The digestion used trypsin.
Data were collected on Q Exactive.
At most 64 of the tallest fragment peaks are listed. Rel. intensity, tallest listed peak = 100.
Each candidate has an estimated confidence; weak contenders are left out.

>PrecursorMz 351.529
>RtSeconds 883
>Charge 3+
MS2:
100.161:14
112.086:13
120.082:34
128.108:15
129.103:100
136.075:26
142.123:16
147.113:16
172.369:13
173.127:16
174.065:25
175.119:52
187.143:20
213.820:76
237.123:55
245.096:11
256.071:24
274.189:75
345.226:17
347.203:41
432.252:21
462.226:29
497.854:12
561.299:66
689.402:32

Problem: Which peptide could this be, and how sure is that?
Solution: VTYKVDATR (99%)

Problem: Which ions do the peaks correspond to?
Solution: immonium R-NH3 = 112.09 | immonium Y = 136.08 | a2 = 173.13 | y1 = 175.12 | y3 = 347.20 | y4 = 462.23 | y5 = 561.30

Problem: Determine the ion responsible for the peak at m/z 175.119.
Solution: The ion at m/z 175.119 is y1, corresponding to the last residue (R), charge 1+.

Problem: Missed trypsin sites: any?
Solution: 1: after K4.

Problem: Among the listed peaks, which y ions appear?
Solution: y1, y3, y4 and y5.

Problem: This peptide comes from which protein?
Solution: DNA-directed RNA polymerase subunit alpha (rpoA, P9WGZ1), residues 174 to 182.